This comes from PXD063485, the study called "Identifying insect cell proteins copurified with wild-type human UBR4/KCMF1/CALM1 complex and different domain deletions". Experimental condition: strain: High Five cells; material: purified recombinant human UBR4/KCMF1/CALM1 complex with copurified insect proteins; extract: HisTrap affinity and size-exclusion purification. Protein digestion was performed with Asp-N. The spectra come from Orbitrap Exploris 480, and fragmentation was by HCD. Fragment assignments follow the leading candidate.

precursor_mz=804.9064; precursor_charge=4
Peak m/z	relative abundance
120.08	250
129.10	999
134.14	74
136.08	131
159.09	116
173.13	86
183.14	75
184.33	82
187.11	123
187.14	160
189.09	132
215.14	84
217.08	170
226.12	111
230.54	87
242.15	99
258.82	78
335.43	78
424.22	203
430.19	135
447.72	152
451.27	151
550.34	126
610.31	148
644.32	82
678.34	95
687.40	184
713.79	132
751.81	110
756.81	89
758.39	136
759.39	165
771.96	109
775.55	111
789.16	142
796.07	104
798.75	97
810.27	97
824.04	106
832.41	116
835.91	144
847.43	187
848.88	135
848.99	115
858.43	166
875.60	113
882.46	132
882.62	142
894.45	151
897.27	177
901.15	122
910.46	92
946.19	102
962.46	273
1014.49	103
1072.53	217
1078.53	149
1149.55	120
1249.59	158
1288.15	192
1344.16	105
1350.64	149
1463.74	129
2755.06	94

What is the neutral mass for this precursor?
The neutral mass is 3215.596 Da, from (m/z − 1.00728) × 4.

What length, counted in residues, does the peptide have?
28 residues long.

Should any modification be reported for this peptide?
Yes, this peptide carries carbamidomethylation on C23.

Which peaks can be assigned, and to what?
451.27 y3 +RLY, 550.34 y4 +V, 687.40 y5 +H, 847.43 y6 +C[Carbamidomethyl], 424.22 y6++, 962.46 y7 +D, 1249.59 y10 +TSV, 1350.64 y11 +T, 1463.74 y12 +L, 610.31 y15+++ +HEV, 1072.53 y18++ +VTD, 858.43 y22+++, 758.39 y26++++, 430.19 b4, 644.32 b6 +TI, 832.41 b8 +TS, 1078.53 b20++, 1014.49 y17-NH3++, 136.08 imm(Y)

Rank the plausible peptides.
DAKDTITSIQVTDHEVLTTSVDC[Carbamidomethyl]HVRLY
Est. probability: 90%
Other candidates: none